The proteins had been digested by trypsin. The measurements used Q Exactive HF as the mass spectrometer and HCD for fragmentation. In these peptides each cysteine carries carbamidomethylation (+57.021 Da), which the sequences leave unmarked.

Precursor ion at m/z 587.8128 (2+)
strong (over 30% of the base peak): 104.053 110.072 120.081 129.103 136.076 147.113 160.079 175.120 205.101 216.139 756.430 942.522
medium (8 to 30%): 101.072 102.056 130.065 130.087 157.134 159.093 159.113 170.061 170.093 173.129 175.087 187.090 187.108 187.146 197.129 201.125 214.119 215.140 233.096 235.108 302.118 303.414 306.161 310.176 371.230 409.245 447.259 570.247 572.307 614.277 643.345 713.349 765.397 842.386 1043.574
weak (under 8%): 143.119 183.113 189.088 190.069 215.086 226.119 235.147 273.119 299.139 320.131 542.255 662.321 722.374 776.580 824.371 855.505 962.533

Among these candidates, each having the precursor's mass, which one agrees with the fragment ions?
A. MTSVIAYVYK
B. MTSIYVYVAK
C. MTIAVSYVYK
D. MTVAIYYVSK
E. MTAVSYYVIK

A, i.e. MTSVIAYVYK. In terms of matched b and y ions, the counts are 11 for A, 6 for B, 7 for C, 4 for D and 4 for E.

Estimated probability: 99%
Fragment ions: 104.053 Imm-M | 136.076 Imm-Y | 205.101 a2 | 129.103 y1-H2O | 147.113 y1 | 756.430 y6 | 942.522 y8 | 643.345 y5 | 310.176 y2 | 130.087 y1-NH3 | 233.096 b2 | 302.118 b3-H2O | 1043.574 y9 | 409.245 y3 | 572.307 y4 | 371.230 SVIA internal | 447.259 VIAY internal | 855.505 y7 | 320.131 b3 | 215.086 b2-H2O